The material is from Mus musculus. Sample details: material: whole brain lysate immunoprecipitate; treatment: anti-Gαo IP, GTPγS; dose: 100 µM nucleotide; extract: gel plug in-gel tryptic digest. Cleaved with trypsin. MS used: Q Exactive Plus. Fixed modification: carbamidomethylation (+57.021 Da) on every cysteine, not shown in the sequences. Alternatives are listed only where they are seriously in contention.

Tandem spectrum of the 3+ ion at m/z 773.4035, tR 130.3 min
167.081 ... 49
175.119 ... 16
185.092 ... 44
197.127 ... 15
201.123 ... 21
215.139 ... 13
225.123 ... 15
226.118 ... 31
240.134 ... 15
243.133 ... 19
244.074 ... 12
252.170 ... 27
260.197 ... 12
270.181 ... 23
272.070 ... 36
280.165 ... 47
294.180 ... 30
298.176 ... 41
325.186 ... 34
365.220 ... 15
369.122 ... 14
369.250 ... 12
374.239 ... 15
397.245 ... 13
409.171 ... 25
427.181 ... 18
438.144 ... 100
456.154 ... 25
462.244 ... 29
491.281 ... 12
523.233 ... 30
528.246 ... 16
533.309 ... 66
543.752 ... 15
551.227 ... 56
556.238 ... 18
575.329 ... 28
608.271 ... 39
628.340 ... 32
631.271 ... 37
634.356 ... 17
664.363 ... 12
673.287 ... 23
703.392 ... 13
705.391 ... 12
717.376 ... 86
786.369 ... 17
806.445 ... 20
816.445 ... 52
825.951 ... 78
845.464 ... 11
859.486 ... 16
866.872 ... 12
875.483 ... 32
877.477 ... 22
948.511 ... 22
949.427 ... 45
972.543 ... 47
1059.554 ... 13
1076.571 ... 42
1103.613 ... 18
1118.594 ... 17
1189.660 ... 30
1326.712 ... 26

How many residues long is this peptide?
22 residues.

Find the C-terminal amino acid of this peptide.
K, that is, lysine.

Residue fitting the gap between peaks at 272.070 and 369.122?
That is a gap of 97.052, so it matches proline (P) (residue mass 97.053).

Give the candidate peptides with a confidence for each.
[-17.0265]-QCPSIVPQVHIQAATATPAAFK (prob. 99%)

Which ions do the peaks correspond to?
b4-18 at 438.144, y16^2 at 825.951, y5 at 533.309, b5-18 at 551.227, internal PSI-18 at 280.165, y11 at 1076.571, internal PSI at 298.176, b2 at 272.070, internal VPQ at 325.186, y17^2 at 875.483, y12 at 1189.660, y2 at 294.180, internal PQVH at 462.244, internal PQVHI at 575.329, y13 at 1326.712, b4 at 456.154, y10 at 948.511, y9 at 877.477, y8 at 806.445, y6 at 634.356, internal PAA at 240.134, y3 at 365.220, b3 at 369.122, y11-17 at 1059.554, internal PSIV at 397.245, internal PQVHIQ at 703.392, a2 at 244.074, y7 at 705.391

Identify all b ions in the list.
b2, b3 and b4.

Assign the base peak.
m/z 438.144 is identified as b4-18, representing the first 4 residues (QCPS), charge 1+ after loss of water.

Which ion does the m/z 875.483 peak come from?
The ion y17^2 accounts for m/z 875.483: the last 17 residues (VPQVHIQAATATPAAFK), charge 2+.